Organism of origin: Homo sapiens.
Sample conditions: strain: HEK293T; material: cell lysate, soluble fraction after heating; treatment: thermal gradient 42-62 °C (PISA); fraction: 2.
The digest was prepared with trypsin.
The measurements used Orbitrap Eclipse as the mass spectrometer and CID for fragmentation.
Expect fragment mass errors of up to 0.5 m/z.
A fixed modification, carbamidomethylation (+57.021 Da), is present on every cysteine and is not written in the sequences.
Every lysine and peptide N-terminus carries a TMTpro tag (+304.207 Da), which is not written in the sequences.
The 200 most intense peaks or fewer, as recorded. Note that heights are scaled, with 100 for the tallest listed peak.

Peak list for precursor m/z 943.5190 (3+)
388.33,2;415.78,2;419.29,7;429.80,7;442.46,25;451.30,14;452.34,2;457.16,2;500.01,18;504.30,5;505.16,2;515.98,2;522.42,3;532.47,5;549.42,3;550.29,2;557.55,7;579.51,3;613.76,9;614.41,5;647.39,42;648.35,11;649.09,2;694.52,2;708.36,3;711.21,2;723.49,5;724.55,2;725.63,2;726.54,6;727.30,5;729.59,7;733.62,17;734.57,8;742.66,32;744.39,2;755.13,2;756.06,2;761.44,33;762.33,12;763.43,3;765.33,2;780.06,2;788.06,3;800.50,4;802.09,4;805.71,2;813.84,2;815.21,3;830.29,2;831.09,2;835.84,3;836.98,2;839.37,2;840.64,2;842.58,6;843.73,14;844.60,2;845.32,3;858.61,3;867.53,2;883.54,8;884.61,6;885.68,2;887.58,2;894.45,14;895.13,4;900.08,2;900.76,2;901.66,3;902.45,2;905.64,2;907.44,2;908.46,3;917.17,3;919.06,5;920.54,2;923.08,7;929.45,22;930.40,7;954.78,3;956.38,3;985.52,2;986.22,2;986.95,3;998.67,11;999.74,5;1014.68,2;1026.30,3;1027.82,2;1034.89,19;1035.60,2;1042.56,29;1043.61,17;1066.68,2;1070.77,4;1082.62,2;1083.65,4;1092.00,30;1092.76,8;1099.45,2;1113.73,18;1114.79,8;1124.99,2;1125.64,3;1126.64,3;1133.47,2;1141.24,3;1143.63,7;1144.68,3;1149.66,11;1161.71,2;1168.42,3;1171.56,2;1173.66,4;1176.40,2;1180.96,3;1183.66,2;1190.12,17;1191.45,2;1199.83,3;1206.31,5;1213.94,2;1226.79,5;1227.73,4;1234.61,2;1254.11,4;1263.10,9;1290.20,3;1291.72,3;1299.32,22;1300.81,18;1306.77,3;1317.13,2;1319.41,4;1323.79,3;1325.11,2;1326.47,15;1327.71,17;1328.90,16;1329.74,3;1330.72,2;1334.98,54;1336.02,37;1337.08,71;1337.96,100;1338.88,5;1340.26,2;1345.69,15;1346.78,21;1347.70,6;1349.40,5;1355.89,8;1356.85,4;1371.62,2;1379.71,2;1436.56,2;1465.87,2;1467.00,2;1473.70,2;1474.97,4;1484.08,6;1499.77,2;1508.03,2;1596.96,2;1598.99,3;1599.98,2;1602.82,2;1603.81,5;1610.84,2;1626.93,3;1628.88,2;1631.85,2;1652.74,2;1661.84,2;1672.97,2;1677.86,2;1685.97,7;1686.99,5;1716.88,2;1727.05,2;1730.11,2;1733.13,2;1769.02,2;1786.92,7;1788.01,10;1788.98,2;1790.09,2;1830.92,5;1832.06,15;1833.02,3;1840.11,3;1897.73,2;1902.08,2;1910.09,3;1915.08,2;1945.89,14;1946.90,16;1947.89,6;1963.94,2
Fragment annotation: 419.29: b2 | 442.46: y2^2+ | 451.30: y1 | 452.34: y1 iso1 | 500.01: y3^2+ | 532.47: b3 | 647.39: b4 | 648.35: b4 iso1 | 742.66: y7^2+ | 761.44: b5 | 762.33: b5 iso1 | 843.73: y9^2+ | 883.54: y2 | 894.45: y10^2+ | 929.45: b7 | 930.40: b7 iso1 | 998.67: y3 | 999.74: y3 iso1 | 1034.89: y13^2+ | 1042.56: b8 | 1043.61: b8 iso1 | 1092.00: y14^2+ | 1113.73: y4 | 1114.79: y4 iso1 | 1125.64: b9-H2O | 1143.63: b9 | 1144.68: b9 iso1 | 1226.79: y5 | 1227.73: y5 iso1 | 1327.71: b11-H2O | 1328.90: b11-H2O iso1 | 1345.69: b11 | 1355.89: y6 | 1356.85: y6 iso1 | 1598.99: y8 | 1599.98: y8 iso1 | 1602.82: b13 | 1685.97: y9 | 1686.99: y9 iso1 | 1786.92: y10 | 1830.92: b15 | 1945.89: b16 | 1946.90: b16 iso1
Best hit: GGIDNPAITSDQELDDKK
Assignment confidence: almost certain, 99%
Modifications: only the fixed ones
Molecular formula: C103[13C]21H205N25[15N]6O42
Monoisotopic mass: 2827.5385 Da
Error: -1.2 ppm
Share of listed intensity explained: 40%
Source protein: Rho GTPase-activating protein 5 (ARHGAP5, Q13017)
Location: 1209-1226
Species: Homo sapiens
Neutral mass: 2827.535 Da
Residues the ladder does not order: G1-G2, P6-A7